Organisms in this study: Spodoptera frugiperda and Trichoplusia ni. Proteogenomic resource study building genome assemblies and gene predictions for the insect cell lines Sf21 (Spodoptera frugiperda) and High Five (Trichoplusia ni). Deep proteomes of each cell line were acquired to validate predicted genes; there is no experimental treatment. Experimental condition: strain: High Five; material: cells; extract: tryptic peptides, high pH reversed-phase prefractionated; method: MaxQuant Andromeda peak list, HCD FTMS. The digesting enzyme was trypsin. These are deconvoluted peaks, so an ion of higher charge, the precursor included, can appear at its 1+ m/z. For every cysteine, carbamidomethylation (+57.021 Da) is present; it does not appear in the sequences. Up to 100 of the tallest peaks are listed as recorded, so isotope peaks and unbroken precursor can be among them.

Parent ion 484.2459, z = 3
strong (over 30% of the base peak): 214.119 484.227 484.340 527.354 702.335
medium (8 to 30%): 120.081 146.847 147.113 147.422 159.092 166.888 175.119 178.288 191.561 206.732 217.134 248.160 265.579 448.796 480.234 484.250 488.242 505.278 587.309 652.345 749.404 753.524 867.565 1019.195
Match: KDLTEDPFAWTK
Conf.: 99%
Modified residues: none
Calculated mass: 1449.7140 Da
Mass error: +1.3 ppm
Intensity explained: 34%
Cleavages seen: 6 of 11
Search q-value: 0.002
Species: Trichoplusia ni
Observed mass: 1449.716 Da
Peak labels: 702.335 (b(6)) | 484.250 (precursor+++) | 505.278 (y(4)) | 147.113 (y(1)) | 652.345 (y(5)) | 248.160 (y(2)) | 587.309 (b(5)) | 120.081 (imm(F)) | 159.092 (imm(W)) | 488.242 (y(8)-H2O++) | 749.404 (y(6))